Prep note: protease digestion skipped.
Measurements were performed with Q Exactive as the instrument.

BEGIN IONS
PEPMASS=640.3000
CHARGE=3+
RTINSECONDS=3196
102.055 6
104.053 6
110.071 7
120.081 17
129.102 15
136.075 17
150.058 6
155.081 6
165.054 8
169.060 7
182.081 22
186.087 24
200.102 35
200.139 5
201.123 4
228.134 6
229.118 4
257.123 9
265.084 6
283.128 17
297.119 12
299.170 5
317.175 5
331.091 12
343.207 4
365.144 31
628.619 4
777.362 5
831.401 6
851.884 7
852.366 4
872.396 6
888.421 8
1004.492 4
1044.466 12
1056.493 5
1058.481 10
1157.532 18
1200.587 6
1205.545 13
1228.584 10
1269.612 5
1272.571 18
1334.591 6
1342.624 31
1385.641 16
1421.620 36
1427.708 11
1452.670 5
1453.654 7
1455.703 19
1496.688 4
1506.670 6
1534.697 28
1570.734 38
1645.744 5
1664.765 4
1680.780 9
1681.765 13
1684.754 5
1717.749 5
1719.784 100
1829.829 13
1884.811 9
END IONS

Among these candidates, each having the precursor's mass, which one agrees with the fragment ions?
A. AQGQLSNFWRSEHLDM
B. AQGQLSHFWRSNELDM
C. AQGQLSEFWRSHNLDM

Option: C; peptide: AQGQLSEFWRSHNLDM. Ion types: b and y; matched: 8 for A, 8 for B and 11 for C.

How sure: confident, 99%
Peak assignments: y14 at 1719.784, y11 at 1421.620, b2 at 200.102, y12 at 1534.697, F immonium at 120.081, y15-H2O at 1829.829, y9 at 1205.545, y8 at 1058.481, b3 at 257.123, y14-NH3²⁺ at 851.884, H immonium at 110.071, y7 at 872.396, y2 at 265.084, M immonium at 104.053, E immonium at 102.055, y1 at 150.058, y10 at 1334.591, internal-GQL at 299.170, y13-NH3 at 1645.744